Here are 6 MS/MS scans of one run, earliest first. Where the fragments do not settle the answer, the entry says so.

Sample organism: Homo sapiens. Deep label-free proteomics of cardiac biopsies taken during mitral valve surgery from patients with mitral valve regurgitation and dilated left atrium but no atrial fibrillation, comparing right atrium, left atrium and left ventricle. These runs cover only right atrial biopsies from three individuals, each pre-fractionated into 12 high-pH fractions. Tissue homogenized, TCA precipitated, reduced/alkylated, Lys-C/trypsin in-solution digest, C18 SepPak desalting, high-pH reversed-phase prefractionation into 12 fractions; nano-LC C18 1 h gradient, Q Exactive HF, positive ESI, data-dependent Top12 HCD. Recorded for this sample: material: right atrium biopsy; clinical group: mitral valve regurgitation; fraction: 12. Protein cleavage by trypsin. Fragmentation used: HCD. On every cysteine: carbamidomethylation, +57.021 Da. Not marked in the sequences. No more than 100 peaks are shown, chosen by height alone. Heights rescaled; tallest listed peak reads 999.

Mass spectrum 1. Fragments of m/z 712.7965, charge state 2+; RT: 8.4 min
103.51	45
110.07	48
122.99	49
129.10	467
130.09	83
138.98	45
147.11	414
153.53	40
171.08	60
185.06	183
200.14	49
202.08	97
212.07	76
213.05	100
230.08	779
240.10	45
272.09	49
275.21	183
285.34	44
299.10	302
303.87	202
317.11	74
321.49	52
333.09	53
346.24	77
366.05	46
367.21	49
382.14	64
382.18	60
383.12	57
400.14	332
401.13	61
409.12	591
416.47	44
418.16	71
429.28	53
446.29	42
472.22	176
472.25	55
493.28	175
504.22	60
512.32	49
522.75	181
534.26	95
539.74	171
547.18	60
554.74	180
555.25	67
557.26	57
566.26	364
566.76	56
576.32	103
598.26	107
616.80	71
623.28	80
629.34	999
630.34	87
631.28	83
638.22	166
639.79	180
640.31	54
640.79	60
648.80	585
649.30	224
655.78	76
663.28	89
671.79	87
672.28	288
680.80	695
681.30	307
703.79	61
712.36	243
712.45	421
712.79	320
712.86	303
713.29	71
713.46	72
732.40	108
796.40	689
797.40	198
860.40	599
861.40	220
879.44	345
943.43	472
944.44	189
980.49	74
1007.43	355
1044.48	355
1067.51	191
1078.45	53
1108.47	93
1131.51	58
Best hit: DNSTM(ox)GYM(diox)MAKK
Certainty: about even
Not ruled out: DNSTM(ox)GYMM(diox)AKK [about even]
Fragment assignments under the best match: {"147.11": "y1", "275.21": "y2", "346.24": "y3", "640.31": "y5", "860.40": "y7", "1007.43": "y8", "504.22": "y8²⁺", "1108.47": "y9", "554.74": "y9²⁺", "598.26": "y10²⁺", "230.08": "b2", "317.11": "b3", "418.16": "b4", "129.10": "y1-H2O", "130.09": "y1-NH3", "623.28": "y5-NH3", "943.43": "y8-CH4SO", "472.22": "y8-CH4SO²⁺", "1044.48": "y9-CH4SO", "522.75": "y9-CH4SO²⁺", "1131.51": "y10-CH4SO", "566.26": "y10-CH4SO²⁺", "212.07": "b2-H2O", "213.05": "b2-NH3", "299.10": "b3-H2O", "400.14": "b4-H2O", "401.13": "b4-NH3", "547.18": "b5-H2O", "202.08": "a2", "680.80": "precursor-CH4SO²⁺", "703.79": "precursor-H2O²⁺", "712.79": "precursor²⁺", "555.25": "y9²⁺ 13C", "566.76": "y10-CH4SO²⁺ 13C", "681.30": "precursor-CH4SO²⁺ 13C", "713.29": "precursor²⁺ 13C", "861.40": "y7 13C", "944.44": "y8-CH4SO 13C"}

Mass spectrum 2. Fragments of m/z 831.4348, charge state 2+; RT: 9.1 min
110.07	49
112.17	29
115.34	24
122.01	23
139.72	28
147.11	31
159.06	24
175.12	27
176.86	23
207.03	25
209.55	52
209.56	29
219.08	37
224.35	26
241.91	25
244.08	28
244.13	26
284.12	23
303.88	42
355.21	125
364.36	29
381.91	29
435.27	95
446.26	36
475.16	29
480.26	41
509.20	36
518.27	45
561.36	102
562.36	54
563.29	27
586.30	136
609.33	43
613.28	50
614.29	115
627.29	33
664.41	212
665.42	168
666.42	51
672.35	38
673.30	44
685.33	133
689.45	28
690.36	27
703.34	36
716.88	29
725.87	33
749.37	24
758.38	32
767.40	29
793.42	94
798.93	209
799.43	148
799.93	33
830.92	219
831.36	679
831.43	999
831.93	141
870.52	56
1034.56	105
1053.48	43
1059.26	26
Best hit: KDVHM(ox)PKHPELADK via the M+1 peak
Certainty: about even
Fragment assignments: {"147.11": "y1", "446.26": "y4", "672.35": "y6", "1034.56": "y9", "244.13": "b2", "480.26": "b4", "627.29": "b5", "563.29": "b5-CH4SO", "749.37": "b13-NH3²⁺", "798.93": "precursor-CH4SO²⁺", "830.92": "precursor²⁺", "110.07": "imm. H", "799.43": "precursor-CH4SO²⁺ 13C", "799.93": "precursor-CH4SO²⁺ 13C2"}

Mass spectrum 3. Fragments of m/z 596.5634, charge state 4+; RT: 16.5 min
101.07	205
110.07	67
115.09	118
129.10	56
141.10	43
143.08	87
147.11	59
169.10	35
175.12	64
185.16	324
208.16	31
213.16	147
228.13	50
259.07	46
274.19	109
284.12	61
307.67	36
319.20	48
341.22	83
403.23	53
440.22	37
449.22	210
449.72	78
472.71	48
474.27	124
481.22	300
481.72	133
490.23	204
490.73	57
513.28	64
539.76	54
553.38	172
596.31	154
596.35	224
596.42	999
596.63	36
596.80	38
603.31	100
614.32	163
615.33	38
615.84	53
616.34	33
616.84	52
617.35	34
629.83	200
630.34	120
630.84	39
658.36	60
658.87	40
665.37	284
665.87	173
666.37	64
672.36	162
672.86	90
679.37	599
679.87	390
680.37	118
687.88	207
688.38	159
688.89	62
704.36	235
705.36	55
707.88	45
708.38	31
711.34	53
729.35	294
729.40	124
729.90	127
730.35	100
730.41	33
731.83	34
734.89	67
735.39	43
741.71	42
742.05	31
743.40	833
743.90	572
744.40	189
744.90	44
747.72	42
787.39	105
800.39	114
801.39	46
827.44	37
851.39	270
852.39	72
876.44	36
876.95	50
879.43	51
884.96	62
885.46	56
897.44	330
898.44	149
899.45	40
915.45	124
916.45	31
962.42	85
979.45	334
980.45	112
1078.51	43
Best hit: AAGSTRQPIRGYVQPADTGHTAK via the M+1 peak
Certainty: almost certain
Taxon: Homo sapiens; Order taken from the database: G3-Y12, G19-H20, T21-A22
Fragment assignments: {"147.11": "y1", "319.20": "y3", "513.28": "y5", "614.32": "y6", "307.67": "y6²⁺", "729.35": "y7", "800.39": "y8", "897.44": "y9", "449.22": "y9²⁺", "143.08": "b2", "629.83": "b12²⁺", "679.37": "b13²⁺", "743.40": "b14²⁺", "827.44": "b16²⁺", "884.96": "b17²⁺", "129.10": "y1-H2O", "711.34": "y7-H2O", "879.43": "y9-H2O", "440.22": "y9-H2O²⁺", "734.89": "b14-NH3²⁺", "876.44": "b17-NH3²⁺", "115.09": "a2", "596.31": "precursor⁴⁺", "141.10": "internal PA-CO", "169.10": "internal PA", "228.13": "internal VQ", "284.12": "internal PAD", "101.07": "imm. Q", "110.07": "imm. H", "449.72": "y9²⁺ 13C", "615.33": "y6 13C", "630.34": "b12²⁺ 13C", "630.84": "b12²⁺ 13C2", "679.87": "b13²⁺ 13C", "680.37": "b13²⁺ 13C2", "730.35": "y7 13C", "735.39": "b14-NH3²⁺ 13C", "743.90": "b14²⁺ 13C", "744.40": "b14²⁺ 13C2", "744.90": "b14²⁺ 13C3", "801.39": "y8 13C", "876.95": "b17-NH3²⁺ 13C", "885.46": "b17²⁺ 13C", "898.44": "y9 13C", "899.45": "y9 13C2"}

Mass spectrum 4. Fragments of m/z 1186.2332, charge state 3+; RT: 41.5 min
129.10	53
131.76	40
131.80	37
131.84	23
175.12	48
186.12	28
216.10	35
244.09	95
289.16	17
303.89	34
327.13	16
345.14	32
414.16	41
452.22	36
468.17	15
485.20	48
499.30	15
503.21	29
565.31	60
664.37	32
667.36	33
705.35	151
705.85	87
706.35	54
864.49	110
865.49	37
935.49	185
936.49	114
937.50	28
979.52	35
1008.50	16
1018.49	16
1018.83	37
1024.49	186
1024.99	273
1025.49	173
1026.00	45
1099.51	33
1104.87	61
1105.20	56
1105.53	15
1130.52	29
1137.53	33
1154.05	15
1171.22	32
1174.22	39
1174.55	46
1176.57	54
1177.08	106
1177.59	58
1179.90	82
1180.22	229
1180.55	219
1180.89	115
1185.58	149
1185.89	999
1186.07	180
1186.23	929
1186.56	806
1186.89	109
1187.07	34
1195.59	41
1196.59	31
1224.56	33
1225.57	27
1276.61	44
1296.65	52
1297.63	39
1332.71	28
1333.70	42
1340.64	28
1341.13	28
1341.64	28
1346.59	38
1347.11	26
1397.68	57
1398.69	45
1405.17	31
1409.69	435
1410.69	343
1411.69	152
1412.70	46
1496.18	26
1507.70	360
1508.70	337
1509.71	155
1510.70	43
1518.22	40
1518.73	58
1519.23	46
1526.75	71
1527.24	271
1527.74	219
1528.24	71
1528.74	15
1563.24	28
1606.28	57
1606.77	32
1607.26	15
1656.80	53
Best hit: NETSAPFKERPTPSLNNN(deam)CTTSEDSLVLYNR via the M+1 peak
Certainty: less likely
Not ruled out: NETSAPFKERPTPSLN(deam)NNCTTSEDSLVLYNR via the M+1 peak [less likely]; NETSAPFKERPTPSLNN(deam)NCTTSEDSLVLYNR via the M+1 peak [less likely]
Taxon: Homo sapiens
Fragment assignments under the best match: {"175.12": "y1", "289.16": "y2", "452.22": "y3", "565.31": "y4", "664.37": "y5", "864.49": "y7", "979.52": "y8", "1195.59": "y10", "1296.65": "y11", "1397.68": "y12", "1099.51": "y19²⁺", "1276.61": "y22²⁺", "1405.17": "y24²⁺", "1527.24": "y26²⁺", "1606.28": "y28²⁺", "1656.80": "y29²⁺", "244.09": "b2", "345.14": "b3", "503.21": "b5", "1130.52": "b20²⁺", "1224.56": "b22²⁺", "1346.59": "b24²⁺", "1496.18": "b27²⁺", "1518.22": "y26-H2O²⁺", "327.13": "b3-H2O", "414.16": "b4-H2O", "485.20": "b5-H2O", "1340.64": "b12-H2O", "216.10": "a2", "1179.90": "precursor-H2O³⁺", "1180.22": "precursor-NH3³⁺", "1185.89": "precursor³⁺", "865.49": "y7 13C", "1180.55": "precursor-NH3³⁺ 13C", "1180.89": "precursor-NH3³⁺ 13C2", "1186.23": "precursor³⁺ 13C", "1186.56": "precursor³⁺ 13C2", "1186.89": "precursor³⁺ 13C3", "1196.59": "y10 13C", "1341.64": "b12-H2O 13C", "1347.11": "b24²⁺ 13C", "1398.69": "y12 13C", "1518.73": "y26-H2O²⁺ 13C", "1519.23": "y26-H2O²⁺ 13C2", "1527.74": "y26²⁺ 13C", "1528.24": "y26²⁺ 13C2", "1528.74": "y26²⁺ 13C3", "1606.77": "y28²⁺ 13C", "1607.26": "y28²⁺ 13C2"}

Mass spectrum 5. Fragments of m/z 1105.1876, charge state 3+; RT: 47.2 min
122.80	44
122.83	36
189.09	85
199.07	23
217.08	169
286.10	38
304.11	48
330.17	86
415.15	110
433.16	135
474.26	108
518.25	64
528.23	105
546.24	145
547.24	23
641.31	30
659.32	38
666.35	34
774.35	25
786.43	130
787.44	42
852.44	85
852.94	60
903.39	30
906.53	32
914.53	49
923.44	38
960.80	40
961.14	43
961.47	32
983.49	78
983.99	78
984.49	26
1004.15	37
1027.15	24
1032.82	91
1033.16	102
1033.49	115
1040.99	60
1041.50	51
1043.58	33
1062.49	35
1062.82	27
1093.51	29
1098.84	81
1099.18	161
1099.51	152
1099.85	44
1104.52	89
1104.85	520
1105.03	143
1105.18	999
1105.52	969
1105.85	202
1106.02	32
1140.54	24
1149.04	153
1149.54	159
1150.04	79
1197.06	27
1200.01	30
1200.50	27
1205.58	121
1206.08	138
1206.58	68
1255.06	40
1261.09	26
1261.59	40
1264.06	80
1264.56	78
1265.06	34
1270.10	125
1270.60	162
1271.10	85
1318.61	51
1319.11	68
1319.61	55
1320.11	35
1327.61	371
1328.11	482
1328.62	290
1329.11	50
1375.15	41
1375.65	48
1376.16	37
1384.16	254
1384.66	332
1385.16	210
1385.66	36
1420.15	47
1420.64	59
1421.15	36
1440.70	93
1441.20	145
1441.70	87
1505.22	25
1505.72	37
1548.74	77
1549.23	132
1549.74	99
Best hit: SESELIDELSEDFDRSECKEKPSKPTEK via the M+1 peak
Certainty: almost certain
Taxon: Homo sapiens; Order taken from the database: S1-E2, S10-E11, F13-D14, R15-E17, C18-K19, P22-K24, P25-K28
Fragment assignments: {"474.26": "y4", "786.43": "y7", "914.53": "y8", "1043.58": "y9", "666.35": "y11²⁺", "852.44": "y14²⁺", "983.49": "y16²⁺", "1040.99": "y17²⁺", "1149.04": "y19²⁺", "1205.58": "y20²⁺", "1270.10": "y21²⁺", "1327.61": "y22²⁺", "1384.16": "y23²⁺", "1440.70": "y24²⁺", "1505.22": "y25²⁺", "1548.74": "y26²⁺", "1032.82": "y26³⁺", "217.08": "b2", "304.11": "b3", "433.16": "b4", "546.24": "b5", "659.32": "b6", "774.35": "b7", "903.39": "b8", "1200.01": "b20²⁺", "1264.06": "b21²⁺", "1420.15": "b24²⁺", "1197.06": "y20-NH3²⁺", "1261.09": "y21-H2O²⁺", "1318.61": "y22-H2O²⁺", "1375.15": "y23-H2O²⁺", "199.07": "b2-H2O", "286.10": "b3-H2O", "415.15": "b4-H2O", "528.23": "b5-H2O", "641.31": "b6-H2O", "1255.06": "b21-H2O²⁺", "189.09": "a2", "518.25": "a5", "1098.84": "precursor-H2O³⁺", "1104.85": "precursor³⁺", "330.17": "internal SEL", "547.24": "b5 13C", "787.44": "y7 13C", "852.94": "y14²⁺ 13C", "983.99": "y16²⁺ 13C", "984.49": "y16²⁺ 13C2", "1033.16": "y26³⁺ 13C", "1033.49": "y26³⁺ 13C2", "1041.50": "y17²⁺ 13C", "1099.18": "precursor-H2O³⁺ 13C", "1099.51": "precursor-H2O³⁺ 13C2", "1099.85": "precursor-H2O³⁺ 13C3", "1105.18": "precursor³⁺ 13C", "1105.52": "precursor³⁺ 13C2", "1105.85": "precursor³⁺ 13C3", "1149.54": "y19²⁺ 13C", "1150.04": "y19²⁺ 13C2", "1200.50": "b20²⁺ 13C", "1206.08": "y20²⁺ 13C", "1206.58": "y20²⁺ 13C2", "1261.59": "y21-H2O²⁺ 13C", "1264.56": "b21²⁺ 13C", "1265.06": "b21²⁺ 13C2", "1270.60": "y21²⁺ 13C", "1271.10": "y21²⁺ 13C2", "1319.11": "y22-H2O²⁺ 13C", "1319.61": "y22-H2O²⁺ 13C2", "1320.11": "y22-H2O²⁺ 13C3", "1328.11": "y22²⁺ 13C", "1328.62": "y22²⁺ 13C2", "1329.11": "y22²⁺ 13C3", "1375.65": "y23-H2O²⁺ 13C", "1376.16": "y23-H2O²⁺ 13C2", "1384.66": "y23²⁺ 13C", "1385.16": "y23²⁺ 13C2", "1385.66": "y23²⁺ 13C3", "1420.64": "b24²⁺ 13C", "1421.15": "b24²⁺ 13C2", "1441.20": "y24²⁺ 13C", "1441.70": "y24²⁺ 13C2", "1505.72": "y25²⁺ 13C", "1549.23": "y26²⁺ 13C", "1549.74": "y26²⁺ 13C2"}

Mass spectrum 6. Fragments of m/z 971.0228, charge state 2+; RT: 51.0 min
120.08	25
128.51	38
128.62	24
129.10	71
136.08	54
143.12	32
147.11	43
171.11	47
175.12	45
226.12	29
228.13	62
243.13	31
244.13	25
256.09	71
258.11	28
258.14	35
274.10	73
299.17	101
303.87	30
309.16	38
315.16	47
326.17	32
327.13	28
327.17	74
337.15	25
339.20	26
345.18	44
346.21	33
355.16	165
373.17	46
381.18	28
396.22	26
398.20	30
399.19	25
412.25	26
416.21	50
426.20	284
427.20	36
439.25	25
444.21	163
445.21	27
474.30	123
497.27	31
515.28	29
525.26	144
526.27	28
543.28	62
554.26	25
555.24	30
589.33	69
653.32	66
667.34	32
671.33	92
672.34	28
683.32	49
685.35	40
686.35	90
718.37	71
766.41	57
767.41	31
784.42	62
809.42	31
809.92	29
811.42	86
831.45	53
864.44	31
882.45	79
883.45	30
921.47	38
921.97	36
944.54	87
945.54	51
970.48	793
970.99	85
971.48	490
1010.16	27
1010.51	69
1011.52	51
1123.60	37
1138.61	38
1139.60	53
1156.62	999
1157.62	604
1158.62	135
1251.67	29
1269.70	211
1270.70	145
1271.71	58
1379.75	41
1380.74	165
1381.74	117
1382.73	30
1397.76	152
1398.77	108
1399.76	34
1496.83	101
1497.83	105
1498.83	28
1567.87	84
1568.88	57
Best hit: EGSVAVQIPDLLEDKAQK via the M+1 peak
Certainty: almost certain
Taxon: Homo sapiens; Order taken from the database: E1-S3, P9-D10, A16-Q17
Fragment assignments: {"147.11": "y1", "346.21": "y3", "474.30": "y4", "589.33": "y5", "718.37": "y6", "831.45": "y7", "944.54": "y8", "1156.62": "y10", "1269.70": "y11", "1397.76": "y12", "1496.83": "y13", "1567.87": "y14", "274.10": "b3", "373.17": "b4", "444.21": "b5", "543.28": "b6", "671.33": "b7", "784.42": "b8", "129.10": "y1-H2O", "258.14": "y2-NH3", "1138.61": "y10-H2O", "1139.60": "y10-NH3", "1379.75": "y12-H2O", "1380.74": "y12-NH3", "256.09": "b3-H2O", "355.16": "b4-H2O", "426.20": "b5-H2O", "525.26": "b6-H2O", "653.32": "b7-H2O", "766.41": "b8-H2O", "864.44": "b9-NH3", "345.18": "a4", "416.21": "a5", "515.28": "a6", "143.12": "internal VA-CO", "171.11": "internal VA", "228.13": "internal VQ", "243.13": "internal LE", "244.13": "internal DK", "299.17": "internal AVQ", "315.16": "internal DKA", "326.17": "internal IPD", "339.20": "internal QIP", "412.25": "internal AVQI", "439.25": "internal IPDL", "683.32": "internal PDLLED", "427.20": "b5-H2O 13C", "445.21": "b5 13C", "526.27": "b6-H2O 13C", "672.34": "b7 13C", "767.41": "b8-H2O 13C", "945.54": "y8 13C", "1157.62": "y10 13C", "1158.62": "y10 13C2", "1270.70": "y11 13C", "1271.71": "y11 13C2", "1381.74": "y12-NH3 13C", "1382.73": "y12-NH3 13C2", "1398.77": "y12 13C", "1399.76": "y12 13C2", "1497.83": "y13 13C", "1498.83": "y13 13C2", "1568.88": "y14 13C"}